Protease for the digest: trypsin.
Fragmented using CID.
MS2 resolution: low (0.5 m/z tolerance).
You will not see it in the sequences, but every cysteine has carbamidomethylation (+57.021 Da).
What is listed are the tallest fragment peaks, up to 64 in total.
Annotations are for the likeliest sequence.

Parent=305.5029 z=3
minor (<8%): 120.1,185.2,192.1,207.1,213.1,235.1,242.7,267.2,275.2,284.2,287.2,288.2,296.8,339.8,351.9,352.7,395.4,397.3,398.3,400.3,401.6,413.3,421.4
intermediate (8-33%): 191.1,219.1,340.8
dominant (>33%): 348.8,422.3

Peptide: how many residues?
The peptide has 7 residues.

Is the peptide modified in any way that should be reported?
Yes, record a heavy SILAC label on K4 and a heavy SILAC label on K7.

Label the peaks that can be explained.
284.2 = y2 +EK(+8); 348.8 = y5²⁺ +FK(+8)E; 422.3 = y6²⁺ +F; 219.1 = b2 +AF; 191.1 = a2; 120.1 = immonium F

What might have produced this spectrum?
AFFK(+8)EEK(+8)
Certainty: 0.99